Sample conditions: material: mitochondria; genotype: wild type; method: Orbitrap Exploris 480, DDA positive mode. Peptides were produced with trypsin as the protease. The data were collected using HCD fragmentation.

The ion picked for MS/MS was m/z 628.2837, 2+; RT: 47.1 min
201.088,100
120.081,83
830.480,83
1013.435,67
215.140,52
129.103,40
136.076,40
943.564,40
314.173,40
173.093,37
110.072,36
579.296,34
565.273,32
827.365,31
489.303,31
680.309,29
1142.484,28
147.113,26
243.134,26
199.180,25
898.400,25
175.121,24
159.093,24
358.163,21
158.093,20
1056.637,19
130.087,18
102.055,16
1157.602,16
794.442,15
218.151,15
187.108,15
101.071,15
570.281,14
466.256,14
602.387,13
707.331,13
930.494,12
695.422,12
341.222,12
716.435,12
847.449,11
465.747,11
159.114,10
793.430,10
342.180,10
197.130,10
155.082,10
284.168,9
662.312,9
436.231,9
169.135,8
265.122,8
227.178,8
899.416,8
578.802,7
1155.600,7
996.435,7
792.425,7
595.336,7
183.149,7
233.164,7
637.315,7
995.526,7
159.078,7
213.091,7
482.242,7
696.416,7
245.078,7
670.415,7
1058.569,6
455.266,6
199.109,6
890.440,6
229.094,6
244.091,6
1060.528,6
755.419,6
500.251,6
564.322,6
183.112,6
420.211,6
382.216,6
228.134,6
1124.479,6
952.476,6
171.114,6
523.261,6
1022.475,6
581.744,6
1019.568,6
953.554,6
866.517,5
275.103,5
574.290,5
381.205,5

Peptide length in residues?
The peptide has 10 residues.

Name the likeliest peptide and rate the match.
IEDAFDEFNR
Est. probability: 99%
Alternative assignments: n/a

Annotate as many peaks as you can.
175.121 y1+ +R | 436.231 y3+ +FN | 565.273 y4+ +E | 680.309 y5+ +D | 827.365 y6+ +F | 898.400 y7+ +A | 1013.435 y8+ +D | 1142.484 y9+ +E | 243.134 b2+ +IE | 358.163 b3+ +D | 158.093 y1-NH3+ | 1124.479 y9-H2O+ | 215.140 a2+ | 102.055 E immonium | 120.081 F immonium

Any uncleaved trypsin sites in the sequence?
None present.

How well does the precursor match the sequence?
theoretical_mz=628.2831; error=+0.9 ppm.

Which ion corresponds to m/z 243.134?
The ion observed at m/z 243.134 is b2+. It represents the first 2 residues (IE), charge 1+.